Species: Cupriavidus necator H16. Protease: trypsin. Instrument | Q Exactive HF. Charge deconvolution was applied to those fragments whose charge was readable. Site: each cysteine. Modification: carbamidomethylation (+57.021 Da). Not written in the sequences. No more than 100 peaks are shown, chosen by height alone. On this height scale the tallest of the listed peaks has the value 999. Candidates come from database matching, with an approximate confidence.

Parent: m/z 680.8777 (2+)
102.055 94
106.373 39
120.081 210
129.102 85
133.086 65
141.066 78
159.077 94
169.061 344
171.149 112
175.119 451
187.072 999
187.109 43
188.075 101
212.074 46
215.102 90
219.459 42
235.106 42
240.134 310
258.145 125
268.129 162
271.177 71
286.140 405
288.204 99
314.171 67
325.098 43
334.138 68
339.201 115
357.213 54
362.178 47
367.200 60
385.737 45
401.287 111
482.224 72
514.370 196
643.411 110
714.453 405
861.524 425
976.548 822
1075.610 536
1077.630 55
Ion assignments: y1 175.119; y2 288.204; y3 401.287; y4 514.370; y5 643.411; y6 714.453; y7 861.524; y8 976.548; y9 1075.610; b2 187.072; b3 286.140; y2-NH3 271.177; b2-H2O 169.061; b3-H2O 268.129; b4-H2O 367.200; b5-H2O 482.224; a1 102.055; a2 159.077; a3 258.145; int(VD-CO) 187.109; int(VD) 215.102; int(VVD) 314.171; int(DFA) 334.138; immonium F 120.081; b2 13C 188.075
Sequence: EGVVDFAELLLR - high
Modified residues: none
Precursor error: +0.8 ppm
Share of listed intensity explained: 84%
Protein's organism: Cupriavidus necator
Observed mass: 1359.741 Da
Residues the ladder does not order: E1-G2